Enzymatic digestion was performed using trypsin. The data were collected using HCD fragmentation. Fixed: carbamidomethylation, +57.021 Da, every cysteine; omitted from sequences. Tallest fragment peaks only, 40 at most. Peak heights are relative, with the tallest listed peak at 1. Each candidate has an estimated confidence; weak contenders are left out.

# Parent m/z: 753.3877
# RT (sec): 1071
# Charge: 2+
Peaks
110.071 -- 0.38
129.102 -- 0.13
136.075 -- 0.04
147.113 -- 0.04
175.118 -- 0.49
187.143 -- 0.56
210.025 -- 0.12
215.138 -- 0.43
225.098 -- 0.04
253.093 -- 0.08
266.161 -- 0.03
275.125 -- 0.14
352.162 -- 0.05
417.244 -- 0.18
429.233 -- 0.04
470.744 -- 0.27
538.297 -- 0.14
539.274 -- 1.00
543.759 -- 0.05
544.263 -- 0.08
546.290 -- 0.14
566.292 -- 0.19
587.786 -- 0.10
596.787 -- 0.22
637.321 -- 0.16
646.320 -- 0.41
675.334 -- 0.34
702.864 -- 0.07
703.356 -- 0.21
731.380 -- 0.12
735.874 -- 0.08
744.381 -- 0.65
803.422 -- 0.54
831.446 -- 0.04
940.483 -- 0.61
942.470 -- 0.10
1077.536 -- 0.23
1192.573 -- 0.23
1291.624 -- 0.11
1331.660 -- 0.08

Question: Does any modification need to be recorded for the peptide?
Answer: None.

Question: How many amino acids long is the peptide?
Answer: 12 residues long.

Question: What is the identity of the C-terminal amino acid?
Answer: Arginine [R].

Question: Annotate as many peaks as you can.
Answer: 175.118 = y1, 417.244 = y3, 546.290 = y4, 675.334 = y5, 803.422 = y6, 940.483 = y7, 470.744 = y7 2+, 1077.536 = y8, 539.274 = y8 2+, 1192.573 = y9, 596.787 = y9 2+, 1291.624 = y10, 646.320 = y10 2+, 702.864 = y11 2+, 215.138 = b2, 429.233 = b4, 566.292 = b5, 703.356 = b6, 831.446 = b7, 1331.660 = b11, 587.786 = y9-H2O 2+, 637.321 = y10-H2O 2+, 942.470 = b8-H2O, 187.143 = a2, 538.297 = a5, 744.381 = precursor-H2O 2+, 225.098 = internal-DH-CO, 253.093 = internal-DH, 266.161 = internal-HK, 275.125 = internal-HH, 352.162 = internal-VDH, 110.071 = H immonium

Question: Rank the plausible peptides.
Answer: TLVDHHKEELER (confidence 99%)

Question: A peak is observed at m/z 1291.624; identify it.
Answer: m/z 1291.624 represents y10, namely the last 10 residues (VDHHKEELER), charge 1+.

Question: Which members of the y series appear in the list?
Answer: y1, y3, y4, y5, y6, y7, y8, y9, y10 and y11.

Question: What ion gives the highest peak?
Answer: The ion y8 2+ accounts for m/z 539.274: the last 8 residues (HHKEELER), charge 2+.